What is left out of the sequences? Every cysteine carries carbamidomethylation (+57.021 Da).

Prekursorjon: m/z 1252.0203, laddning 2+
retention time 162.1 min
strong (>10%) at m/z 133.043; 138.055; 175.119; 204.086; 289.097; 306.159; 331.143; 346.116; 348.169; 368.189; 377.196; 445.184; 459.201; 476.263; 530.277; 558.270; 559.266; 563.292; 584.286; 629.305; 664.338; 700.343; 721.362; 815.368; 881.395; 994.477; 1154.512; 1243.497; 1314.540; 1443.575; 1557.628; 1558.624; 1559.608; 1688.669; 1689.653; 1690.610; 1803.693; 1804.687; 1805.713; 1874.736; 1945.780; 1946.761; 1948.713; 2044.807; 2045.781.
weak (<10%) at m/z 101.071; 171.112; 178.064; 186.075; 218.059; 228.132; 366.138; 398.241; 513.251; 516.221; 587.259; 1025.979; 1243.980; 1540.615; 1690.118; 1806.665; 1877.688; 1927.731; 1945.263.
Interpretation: LGCQVAADMNECCLCGTSVAMR
Confidence: 99%
Alternatives: -
Share of listed intensity explained: 71% | Backbone bonds with an ion: 20 of 21 | Taxon: Homo sapiens | Stretches of unproven order: L1-G2
Peak assignments: 1945.78 y17 | 1804.69 y15 isotope | 377.20 y3 | 1874.74 y16 | 1803.69 y15 | 459.20 b4 | 881.40 y8 | 721.36 y7 | 1558.62 y13 isotope | 1314.54 y11 | 1688.67 y14 | 563.29 y5 | 558.27 b5 | 1557.63 y13 | 331.14 b3 | 289.10 int. CQ | 1154.51 y10 | 629.31 b6 | 530.28 a5 | 175.12 y1 | 1443.58 y12 | 133.04 imm. C(cam) | 346.12 int. GCQ | 815.37 b8 | 700.34 b7 | 306.16 y2 | 445.18 int. GCQV | 476.26 y4 | 2044.81 y18 | 994.48 y9 | 664.34 y6 | 1243.50 parent-17^2 | 228.13 int. QV | 171.11 b2 | 101.07 imm. Q | 218.06 int. GC | 1540.62 y13-17 | 1927.73 y17-18

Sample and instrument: The material is from Homo sapiens. Conditions of this sample: fraction: 04. Fragmentation was carried out by HCD.